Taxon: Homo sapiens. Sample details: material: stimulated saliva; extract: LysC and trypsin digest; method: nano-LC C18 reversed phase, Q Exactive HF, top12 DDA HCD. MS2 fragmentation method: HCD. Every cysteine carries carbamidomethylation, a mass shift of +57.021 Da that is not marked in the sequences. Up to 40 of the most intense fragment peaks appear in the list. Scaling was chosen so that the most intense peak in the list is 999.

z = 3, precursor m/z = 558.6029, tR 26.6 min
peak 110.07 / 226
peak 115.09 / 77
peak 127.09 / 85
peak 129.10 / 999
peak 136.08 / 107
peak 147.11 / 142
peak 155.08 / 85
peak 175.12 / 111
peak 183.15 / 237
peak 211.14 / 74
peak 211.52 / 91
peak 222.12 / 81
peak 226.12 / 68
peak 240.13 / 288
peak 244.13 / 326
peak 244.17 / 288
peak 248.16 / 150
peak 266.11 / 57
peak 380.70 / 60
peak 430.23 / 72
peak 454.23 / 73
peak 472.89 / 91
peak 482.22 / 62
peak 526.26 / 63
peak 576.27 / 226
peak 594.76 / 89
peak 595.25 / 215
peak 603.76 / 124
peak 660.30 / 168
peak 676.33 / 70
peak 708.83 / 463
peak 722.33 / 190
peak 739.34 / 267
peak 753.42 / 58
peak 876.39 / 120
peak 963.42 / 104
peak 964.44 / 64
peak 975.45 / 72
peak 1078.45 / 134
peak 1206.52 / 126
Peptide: EKPIQDSHYGQSER, probability 99%
PTMs: none | Chemical formula: C70H108N22O26 | Mass error: +3.8 ppm | Protein: Repetin (RPTN, Q6XPR3) | Protein positions: 232-245 | Taxon: Homo sapiens | Measured neutral mass: 1672.787 Da | Stretches of unproven order: E1-K2, G10-E13
Ion assignments:
175.12	y1
576.27	y5
739.34	y6
876.39	y7
963.42	y8
482.22	y8^2+
1078.45	y9
1206.52	y10
603.76	y10^2+
660.30	y11^2+
708.83	y12^2+
472.89	y12^3+
594.76	y10-H2O^2+
595.25	y10-NH3^2+
240.13	b2-H2O
183.15	internal-PI-CO
211.14	internal-PI
454.23	internal-PIQD
110.07	imm H
136.08	imm Y